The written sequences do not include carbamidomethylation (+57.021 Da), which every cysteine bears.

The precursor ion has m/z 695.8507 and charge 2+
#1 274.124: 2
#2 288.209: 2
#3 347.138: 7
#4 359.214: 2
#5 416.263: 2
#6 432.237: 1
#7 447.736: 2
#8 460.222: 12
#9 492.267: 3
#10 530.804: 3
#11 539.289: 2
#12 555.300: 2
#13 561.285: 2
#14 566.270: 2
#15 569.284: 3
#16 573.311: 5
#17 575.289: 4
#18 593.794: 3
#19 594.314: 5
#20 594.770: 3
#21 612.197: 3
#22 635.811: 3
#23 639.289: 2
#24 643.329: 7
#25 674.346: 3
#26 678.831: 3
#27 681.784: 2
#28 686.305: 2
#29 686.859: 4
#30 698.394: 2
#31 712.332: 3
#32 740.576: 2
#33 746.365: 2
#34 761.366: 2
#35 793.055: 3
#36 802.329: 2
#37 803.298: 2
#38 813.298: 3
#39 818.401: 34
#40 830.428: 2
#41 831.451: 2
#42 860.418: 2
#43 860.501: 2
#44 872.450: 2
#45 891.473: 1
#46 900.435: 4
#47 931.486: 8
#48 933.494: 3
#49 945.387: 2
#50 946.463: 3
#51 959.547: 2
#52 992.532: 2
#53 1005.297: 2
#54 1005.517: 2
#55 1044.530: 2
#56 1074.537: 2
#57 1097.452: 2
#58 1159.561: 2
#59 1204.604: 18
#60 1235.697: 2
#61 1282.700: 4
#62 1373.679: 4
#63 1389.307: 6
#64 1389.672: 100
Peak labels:
y5: 761.366
y6: 818.401
y7: 931.486
y9: 1204.604
b3: 347.138
b4: 460.222
b5: 573.311
y9-H2O++: 593.794
y10-H2O++: 643.329
b5-H2O: 555.300
precursor-H2O++: 686.859
Best match: SVCLIGDK[hydroxyisobutyryl]EQR (confidence 0.90)
Formula: C57H99N17O21S | Monoisotopic mass: 1389.6922 Da | Explained intensity: 30% | Cleavages seen: 5 of 10 | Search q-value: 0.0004 | Protein match: SWI/SNF-related matrix-associated actin-dependent regulator of chromatin subfamily A member 5 (Smarca5, Q91ZW3) | Measured neutral mass: 1389.687 Da | Stretches of unproven order: S1-V2, D7-R11

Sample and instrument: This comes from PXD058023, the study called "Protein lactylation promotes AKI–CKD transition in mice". The biological source of the sample is Mus musculus. Sample conditions: material: kidney. For digestion, trypsin was used. The peptides were measured on timsTOF Pro. Charge deconvolution was applied to those fragments whose charge was readable.